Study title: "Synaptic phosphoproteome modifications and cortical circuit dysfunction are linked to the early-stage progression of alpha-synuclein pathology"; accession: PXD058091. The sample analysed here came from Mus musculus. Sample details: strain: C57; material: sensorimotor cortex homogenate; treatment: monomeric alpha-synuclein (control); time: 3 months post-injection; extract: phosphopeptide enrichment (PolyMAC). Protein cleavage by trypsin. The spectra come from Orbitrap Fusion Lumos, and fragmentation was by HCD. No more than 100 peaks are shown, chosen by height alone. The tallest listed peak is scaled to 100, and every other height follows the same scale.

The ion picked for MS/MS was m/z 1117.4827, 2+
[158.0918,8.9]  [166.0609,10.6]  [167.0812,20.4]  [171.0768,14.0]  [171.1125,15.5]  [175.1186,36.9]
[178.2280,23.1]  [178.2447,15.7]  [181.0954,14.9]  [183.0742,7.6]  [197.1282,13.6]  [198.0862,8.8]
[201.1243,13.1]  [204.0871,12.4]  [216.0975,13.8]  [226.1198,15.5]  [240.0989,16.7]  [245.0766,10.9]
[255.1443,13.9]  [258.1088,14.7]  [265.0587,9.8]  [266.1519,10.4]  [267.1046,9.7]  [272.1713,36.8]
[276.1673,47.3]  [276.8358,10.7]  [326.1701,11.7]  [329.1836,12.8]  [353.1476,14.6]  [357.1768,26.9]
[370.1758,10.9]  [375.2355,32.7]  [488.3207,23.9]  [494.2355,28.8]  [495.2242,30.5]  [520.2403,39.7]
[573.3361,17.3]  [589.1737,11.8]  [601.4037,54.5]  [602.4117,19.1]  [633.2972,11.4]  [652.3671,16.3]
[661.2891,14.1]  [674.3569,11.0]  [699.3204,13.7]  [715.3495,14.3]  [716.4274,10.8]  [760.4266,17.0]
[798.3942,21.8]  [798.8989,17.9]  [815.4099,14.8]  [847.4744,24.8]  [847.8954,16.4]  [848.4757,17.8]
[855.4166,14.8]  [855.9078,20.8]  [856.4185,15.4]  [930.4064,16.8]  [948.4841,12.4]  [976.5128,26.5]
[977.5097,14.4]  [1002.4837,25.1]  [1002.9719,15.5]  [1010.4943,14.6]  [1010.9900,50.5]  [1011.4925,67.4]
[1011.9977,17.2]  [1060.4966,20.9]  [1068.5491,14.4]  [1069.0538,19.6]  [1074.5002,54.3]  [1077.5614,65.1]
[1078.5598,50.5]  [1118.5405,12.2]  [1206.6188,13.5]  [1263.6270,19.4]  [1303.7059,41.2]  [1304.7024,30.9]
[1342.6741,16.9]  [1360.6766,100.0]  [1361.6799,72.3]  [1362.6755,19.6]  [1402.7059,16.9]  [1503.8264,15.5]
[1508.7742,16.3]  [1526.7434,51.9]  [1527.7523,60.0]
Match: QSLNS[Phospho]PS[Phospho]PGETEMDLLVTR
How sure: very high, 98%
Chemical formula: C86H146N24O39P2S
Monoisotopic mass: 2232.9375 Da
Matched intensity: 42%
Bond coverage: 14 of 18
Matched peaks:
y1: 175.1186
y2: 276.1673
y3: 375.2355
y4: 488.3207
y5: 601.4037
y6: 716.4274
y7: 847.4744
y8: 976.5128
y9: 1077.5614
y10: 1206.6188
y11: 1263.6270
y12: 1360.6766
b2: 216.0975
b3: 329.1836
y1-NH3: 158.0918
y12-H2O: 1342.6741
y13-H3PO4 2+: 715.3495
y14-H3PO4: 1526.7434
b2-H2O: 198.0862
y5 13C: 602.4117
y7 13C: 848.4757
y8 13C: 977.5097
y9 13C: 1078.5598
y12 13C: 1361.6799
y12 13C2: 1362.6755
y14-H3PO4 13C: 1527.7523